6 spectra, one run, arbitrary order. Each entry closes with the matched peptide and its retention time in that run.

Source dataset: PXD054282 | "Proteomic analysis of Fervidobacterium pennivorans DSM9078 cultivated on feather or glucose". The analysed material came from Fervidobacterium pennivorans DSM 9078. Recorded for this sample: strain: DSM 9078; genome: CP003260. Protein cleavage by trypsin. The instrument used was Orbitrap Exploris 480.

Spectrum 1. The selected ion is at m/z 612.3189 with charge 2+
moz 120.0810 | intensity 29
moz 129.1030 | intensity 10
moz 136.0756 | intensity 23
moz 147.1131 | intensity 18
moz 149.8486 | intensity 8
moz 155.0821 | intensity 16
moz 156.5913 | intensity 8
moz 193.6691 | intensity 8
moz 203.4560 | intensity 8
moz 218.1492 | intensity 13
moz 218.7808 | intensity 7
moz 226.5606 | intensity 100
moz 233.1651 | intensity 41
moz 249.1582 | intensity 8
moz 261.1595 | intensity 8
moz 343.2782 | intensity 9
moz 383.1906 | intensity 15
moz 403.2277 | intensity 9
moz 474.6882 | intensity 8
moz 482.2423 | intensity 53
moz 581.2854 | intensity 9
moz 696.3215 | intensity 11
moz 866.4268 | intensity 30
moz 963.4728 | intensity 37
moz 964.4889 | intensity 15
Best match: LFPGLDEAYAK (near certain)
Assigned peaks: 482.2423 -> y9^2, 233.1651 -> a2, 963.4728 -> y9, 866.4268 -> y8, 120.0810 -> imm F, 136.0756 -> imm Y, 147.1131 -> y1, 155.0821 -> int PG, 383.1906 -> int PGLD, 218.1492 -> y2, 696.3215 -> y6, 129.1030 -> y1-18, 581.2854 -> y5, 261.1595 -> b2
Eluted at 67.9 min

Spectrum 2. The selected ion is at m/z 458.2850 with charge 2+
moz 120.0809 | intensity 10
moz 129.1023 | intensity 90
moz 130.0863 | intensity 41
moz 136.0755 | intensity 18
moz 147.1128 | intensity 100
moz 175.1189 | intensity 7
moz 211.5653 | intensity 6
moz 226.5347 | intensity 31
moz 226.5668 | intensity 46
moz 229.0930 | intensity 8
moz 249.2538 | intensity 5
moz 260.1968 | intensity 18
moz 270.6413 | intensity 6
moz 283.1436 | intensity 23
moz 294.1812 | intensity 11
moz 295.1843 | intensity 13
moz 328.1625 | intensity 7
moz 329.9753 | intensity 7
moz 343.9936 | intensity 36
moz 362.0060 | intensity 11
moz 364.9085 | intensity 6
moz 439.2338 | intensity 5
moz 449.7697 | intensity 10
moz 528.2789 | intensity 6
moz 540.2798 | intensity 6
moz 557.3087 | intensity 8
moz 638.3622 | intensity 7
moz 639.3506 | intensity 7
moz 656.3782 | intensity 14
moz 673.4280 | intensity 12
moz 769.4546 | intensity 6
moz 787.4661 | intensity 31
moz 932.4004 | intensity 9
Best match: KNNVTVIK (near certain)
Assigned peaks: 147.1128 -> y1, 129.1023 -> y1-18, 130.0863 -> y1-17, 787.4661 -> y7, 260.1968 -> y2, 656.3782 -> b6, 673.4280 -> y6, 449.7697 -> prec-17^2, 229.0930 -> int NN, 557.3087 -> b5, 639.3506 -> b6-17, 328.1625 -> int NNV, 638.3622 -> b6-18, 769.4546 -> b7, 540.2798 -> b5-17, 270.6413 -> b5-17^2, 439.2338 -> b4-17
Eluted at 15.2 min

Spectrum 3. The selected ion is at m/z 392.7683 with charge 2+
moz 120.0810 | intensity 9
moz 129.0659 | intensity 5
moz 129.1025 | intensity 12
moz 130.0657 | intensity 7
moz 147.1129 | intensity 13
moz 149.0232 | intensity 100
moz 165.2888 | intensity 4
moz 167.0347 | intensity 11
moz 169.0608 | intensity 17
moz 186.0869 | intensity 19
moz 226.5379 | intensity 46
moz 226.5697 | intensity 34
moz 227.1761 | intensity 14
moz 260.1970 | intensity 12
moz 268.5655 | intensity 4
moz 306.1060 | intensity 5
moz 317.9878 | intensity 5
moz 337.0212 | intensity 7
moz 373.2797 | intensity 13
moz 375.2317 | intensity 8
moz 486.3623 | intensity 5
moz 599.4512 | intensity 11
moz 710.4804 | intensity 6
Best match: GQLILLK (near certain)
Assigned peaks: 186.0869 -> b2, 169.0608 -> b2-17, 147.1129 -> y1, 373.2797 -> y3, 129.1025 -> y1-18, 260.1970 -> y2, 599.4512 -> y5, 710.4804 -> y6-17, 486.3623 -> y4
Eluted at 52.8 min

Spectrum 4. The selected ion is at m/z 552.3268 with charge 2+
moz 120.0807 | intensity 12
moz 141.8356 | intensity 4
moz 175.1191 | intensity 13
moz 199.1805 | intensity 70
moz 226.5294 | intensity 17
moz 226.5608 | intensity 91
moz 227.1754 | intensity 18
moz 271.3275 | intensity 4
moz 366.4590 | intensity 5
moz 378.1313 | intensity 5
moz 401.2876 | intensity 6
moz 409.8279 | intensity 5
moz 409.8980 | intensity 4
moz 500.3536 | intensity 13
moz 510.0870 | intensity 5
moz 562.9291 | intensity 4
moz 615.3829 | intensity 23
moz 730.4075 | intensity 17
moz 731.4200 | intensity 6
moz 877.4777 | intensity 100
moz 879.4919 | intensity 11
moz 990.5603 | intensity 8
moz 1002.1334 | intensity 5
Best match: LIFDDVLIR (near certain)
Assigned peaks: 877.4777 -> y7, 199.1805 -> a2, 615.3829 -> y5, 227.1754 -> b2, 730.4075 -> y6, 175.1191 -> y1, 500.3536 -> y4, 120.0807 -> imm F, 990.5603 -> y8, 401.2876 -> y3, 378.1313 -> int FDD
Eluted at 87.5 min

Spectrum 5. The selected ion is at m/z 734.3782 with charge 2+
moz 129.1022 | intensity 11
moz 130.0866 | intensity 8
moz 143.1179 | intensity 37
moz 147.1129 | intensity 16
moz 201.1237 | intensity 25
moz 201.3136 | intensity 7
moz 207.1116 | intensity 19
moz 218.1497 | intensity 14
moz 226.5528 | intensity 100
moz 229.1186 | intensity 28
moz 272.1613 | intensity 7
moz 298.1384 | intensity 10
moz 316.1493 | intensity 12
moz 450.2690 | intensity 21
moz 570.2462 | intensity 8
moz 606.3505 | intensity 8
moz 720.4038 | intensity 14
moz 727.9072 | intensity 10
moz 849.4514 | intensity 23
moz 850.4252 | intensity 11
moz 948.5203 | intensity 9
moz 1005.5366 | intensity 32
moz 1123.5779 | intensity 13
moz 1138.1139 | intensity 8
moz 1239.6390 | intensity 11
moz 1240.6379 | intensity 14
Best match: VESFGVENGVGFVK (near certain)
Assigned peaks: 1005.5366 -> y10, 229.1186 -> b2, 201.1237 -> a2, 849.4514 -> y8, 450.2690 -> y4, 147.1129 -> y1, 720.4038 -> y7, 1240.6379 -> y12 M+1, 316.1493 -> b3, 129.1022 -> y1-18, 1239.6390 -> y12, 298.1384 -> b3-18, 948.5203 -> y9, 130.0866 -> y1-17
Eluted at 66.4 min

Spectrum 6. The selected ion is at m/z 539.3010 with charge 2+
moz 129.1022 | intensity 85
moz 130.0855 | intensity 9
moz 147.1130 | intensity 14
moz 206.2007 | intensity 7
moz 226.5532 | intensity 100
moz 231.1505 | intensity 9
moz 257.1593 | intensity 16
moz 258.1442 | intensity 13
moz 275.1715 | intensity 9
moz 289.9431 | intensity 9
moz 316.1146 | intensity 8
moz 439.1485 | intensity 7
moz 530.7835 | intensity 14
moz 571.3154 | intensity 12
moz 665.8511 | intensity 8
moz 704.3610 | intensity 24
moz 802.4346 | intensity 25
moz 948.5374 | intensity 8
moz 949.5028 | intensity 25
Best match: KFGEEIVQK (near certain)
Assigned peaks: 129.1022 -> y1-18, 802.4346 -> y7, 949.5028 -> y8, 704.3610 -> b6, 257.1593 -> y2-18, 147.1130 -> y1, 530.7835 -> prec-17^2, 258.1442 -> y2-17, 275.1715 -> y2, 130.0855 -> y1-17, 316.1146 -> int GEE
Eluted at 23.8 min